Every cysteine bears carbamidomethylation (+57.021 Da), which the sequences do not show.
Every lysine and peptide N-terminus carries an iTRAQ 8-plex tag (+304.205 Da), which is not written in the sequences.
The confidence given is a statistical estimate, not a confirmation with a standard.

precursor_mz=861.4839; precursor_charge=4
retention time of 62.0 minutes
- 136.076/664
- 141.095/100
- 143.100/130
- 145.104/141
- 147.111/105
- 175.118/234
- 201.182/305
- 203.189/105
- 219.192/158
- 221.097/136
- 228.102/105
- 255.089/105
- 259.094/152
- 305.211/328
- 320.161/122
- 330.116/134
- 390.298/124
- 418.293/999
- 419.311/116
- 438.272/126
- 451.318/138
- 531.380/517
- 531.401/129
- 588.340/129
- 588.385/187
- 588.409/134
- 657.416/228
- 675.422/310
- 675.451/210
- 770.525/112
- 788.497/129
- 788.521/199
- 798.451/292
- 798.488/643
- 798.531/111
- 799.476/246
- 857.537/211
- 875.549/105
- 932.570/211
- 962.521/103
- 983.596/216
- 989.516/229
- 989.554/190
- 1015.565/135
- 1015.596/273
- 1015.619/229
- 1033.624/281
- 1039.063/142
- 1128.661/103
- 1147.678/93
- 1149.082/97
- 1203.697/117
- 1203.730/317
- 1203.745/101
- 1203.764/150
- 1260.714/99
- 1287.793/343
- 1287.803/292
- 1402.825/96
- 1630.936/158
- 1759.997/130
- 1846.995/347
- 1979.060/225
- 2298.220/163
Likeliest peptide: IIGSLSGTLGYVMSEVEDGKPLSQVVR [confident, 99%]
Theoretical neutral mass: 3441.9003 Da
Precursor mass error: +1.8 ppm
Matched intensity: 56%
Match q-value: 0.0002
Order taken from the database: L9-G10, V16-E17, G19-K20, P21-L22, S23-V26
Fragment annotation:
136.076 → Imm-Y
175.118 → y1
305.211 → tag ion
320.161 → int. GYV
390.298 → a1
418.293 → b1
531.380 → b2
588.340 → y5
588.409 → b3
657.416 → b4-H2O
675.422 → b4
788.521 → b5
798.488 → y7
857.537 → b6-H2O
875.549 → b6
932.570 → b7
989.516 → y15^2
1015.619 → b8-H2O
1033.624 → b8
1039.063 → y16^2
1203.730 → b10
1287.803 → y9
1402.825 → y10
1630.936 → y12
1759.997 → y13
1846.995 → y14

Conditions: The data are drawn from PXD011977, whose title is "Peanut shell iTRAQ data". Organism(s): Arachis hypogaea. Sample details: run type: fraction series; material: shell; extract: high-pH reversed-phase peptide fraction; itraq channels: mixed treatment conditions. The proteins underwent trypsin digestion. Instrument of acquisition: TripleTOF 5600.